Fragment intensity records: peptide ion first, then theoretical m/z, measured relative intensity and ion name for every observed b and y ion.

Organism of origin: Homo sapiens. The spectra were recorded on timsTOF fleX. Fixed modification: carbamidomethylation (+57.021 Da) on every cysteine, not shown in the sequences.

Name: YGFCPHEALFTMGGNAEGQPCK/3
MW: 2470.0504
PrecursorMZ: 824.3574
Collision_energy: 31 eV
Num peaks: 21
404.196 45 y3
509.225 57 y10++
574.745 100 y11++
589.276 43 y5
611.771 59 b10++
625.269 78 y12++
662.295 26 b11++
756.326 60 b13++
762.303 63 b6
784.837 49 b14++
789.356 24 y7
877.377 61 b16++
891.345 55 b7
960.420 50 y9
1017.442 20 y10
1034.438 47 b19++
1075.467 49 b9
1125.990 75 y20++
1222.535 43 b10
1249.530 45 y12
1323.583 8 b11

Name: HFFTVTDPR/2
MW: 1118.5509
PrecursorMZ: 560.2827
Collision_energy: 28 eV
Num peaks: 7
272.172 71 y2
285.135 24 b2
432.203 31 b3
688.362 29 y6
835.431 100 y7
848.394 46 b7
982.499 49 y8

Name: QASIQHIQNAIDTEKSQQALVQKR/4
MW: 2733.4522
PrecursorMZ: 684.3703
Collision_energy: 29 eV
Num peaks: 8
431.272 70 y3
530.341 47 y4
593.357 62 y10++
708.402 47 y12++
765.915 7 y13++
822.457 77 y14++
842.521 47 y7
906.479 100 b8

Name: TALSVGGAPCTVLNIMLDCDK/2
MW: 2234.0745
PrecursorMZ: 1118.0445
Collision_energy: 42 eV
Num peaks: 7
586.320 91 b7
657.357 56 b8
781.322 17 y6
894.406 100 y7
914.440 73 b10
1227.640 100 b13
1578.732 36 y13

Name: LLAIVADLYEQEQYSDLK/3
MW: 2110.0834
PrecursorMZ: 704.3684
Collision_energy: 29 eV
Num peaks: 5
462.256 100 y4
696.429 36 b7
972.576 35 b9
1010.479 36 y8
1139.521 62 y9

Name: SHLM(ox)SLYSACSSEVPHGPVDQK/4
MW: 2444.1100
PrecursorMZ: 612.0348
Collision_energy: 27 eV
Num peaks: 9
586.320 25 y5
596.801 100 y11++
685.334 58 b6
720.333 66 y13++
799.367 89 y15++
848.397 73 b7
877.453 12 y8
976.521 11 y9
1006.466 30 b9